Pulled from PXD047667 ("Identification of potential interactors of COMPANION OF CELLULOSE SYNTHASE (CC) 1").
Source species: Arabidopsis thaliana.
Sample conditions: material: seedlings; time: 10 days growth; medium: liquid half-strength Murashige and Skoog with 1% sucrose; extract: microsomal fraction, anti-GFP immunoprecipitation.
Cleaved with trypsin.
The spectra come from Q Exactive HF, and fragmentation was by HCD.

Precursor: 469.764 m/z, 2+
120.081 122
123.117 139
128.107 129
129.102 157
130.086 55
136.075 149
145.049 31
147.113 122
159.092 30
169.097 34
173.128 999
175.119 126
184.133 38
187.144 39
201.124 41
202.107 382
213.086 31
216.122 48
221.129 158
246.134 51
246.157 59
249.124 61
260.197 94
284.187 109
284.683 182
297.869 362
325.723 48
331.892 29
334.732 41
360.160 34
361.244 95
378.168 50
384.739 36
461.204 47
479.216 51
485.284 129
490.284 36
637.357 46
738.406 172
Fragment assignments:
- y1, 147.113
- y2, 260.197
- y3, 361.244
- y4, 490.284
- y5, 637.357
- y6, 738.406
- b2, 201.124
- y1-H2O, 129.102
- y1-NH3, 130.086
- a2, 173.128
- internal-TFE, 378.168
- internal-TFET, 479.216
- F immonium, 120.081
Ranked matches:
#1 SITFETLK: 0.99
Modified residues: none
Calculated mass: 937.5120 Da
Intensity explained: 45%
Bond coverage: 6 of 7
Residues whose order the peaks leave open: S1-I2